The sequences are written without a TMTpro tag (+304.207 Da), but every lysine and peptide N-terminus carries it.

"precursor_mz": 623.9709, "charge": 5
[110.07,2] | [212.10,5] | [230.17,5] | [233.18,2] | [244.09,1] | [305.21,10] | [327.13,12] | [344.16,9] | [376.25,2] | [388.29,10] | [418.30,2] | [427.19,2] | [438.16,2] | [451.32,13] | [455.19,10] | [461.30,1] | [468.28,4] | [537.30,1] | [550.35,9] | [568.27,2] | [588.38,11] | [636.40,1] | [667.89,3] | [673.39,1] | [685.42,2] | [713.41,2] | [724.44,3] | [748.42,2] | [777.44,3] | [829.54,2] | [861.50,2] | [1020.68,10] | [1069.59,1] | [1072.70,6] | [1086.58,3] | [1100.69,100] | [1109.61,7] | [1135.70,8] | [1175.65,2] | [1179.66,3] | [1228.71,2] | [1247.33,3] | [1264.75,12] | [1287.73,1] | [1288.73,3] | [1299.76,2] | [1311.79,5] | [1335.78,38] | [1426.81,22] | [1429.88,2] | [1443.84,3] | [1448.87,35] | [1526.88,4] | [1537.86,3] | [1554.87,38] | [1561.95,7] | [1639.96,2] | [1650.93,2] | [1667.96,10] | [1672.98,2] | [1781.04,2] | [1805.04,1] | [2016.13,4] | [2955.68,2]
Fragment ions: 451.32 y1 +K, 588.38 y2 +H, 1020.68 y3 +K, 1135.70 y4 +D, 1264.75 y5 +E, 1335.78 y6 +A, 1448.87 y7 +L, 1561.95 y8 +I, 1805.04 y10 +DQ, 2016.13 y12 +PN, 468.28 b1 +Y, 1100.69 b4 +SLK, 1311.79 b6 +PN, 1426.81 b7 +D, 1554.87 b8 +Q, 1667.96 b9 +I, 1781.04 b10 +L, 1672.98 y9-NH3, 537.30 b2-H2O, 1537.86 b8-NH3, 1650.93 b9-NH3, 1072.70 a4, 1526.88 a8, 1639.96 a9, 212.10 int PN, 244.09 int DQ, 327.13 int PND, 455.19 int PNDQ, 568.27 int PNDQI, 748.42 int AEDK, 110.07 H immonium, 305.21 tag ion
Leading candidate: YSLKPNDQILAEDKHK [99%]
Elemental formula: C116[13C]28H235N27[15N]8O39; Theoretical neutral mass: 3114.8184 Da; Source protein: Adenosine kinase (Adk, P55264); Measured neutral mass: 3114.818 Da; Order not shown by the fragments: S2-K4, P5-N6

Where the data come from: Species: Mus musculus. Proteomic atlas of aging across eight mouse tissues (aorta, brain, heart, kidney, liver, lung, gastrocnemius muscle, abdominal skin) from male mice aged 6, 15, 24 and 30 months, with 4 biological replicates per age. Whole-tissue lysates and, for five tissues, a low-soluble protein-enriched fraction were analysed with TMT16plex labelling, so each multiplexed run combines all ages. Conditions of this sample: strain: C57BL/6J; genotype: wild type; mixed in run: ages 6, 15, 24 and 30 months. Digestion: trypsin. Spectrometer: Orbitrap Fusion Lumos.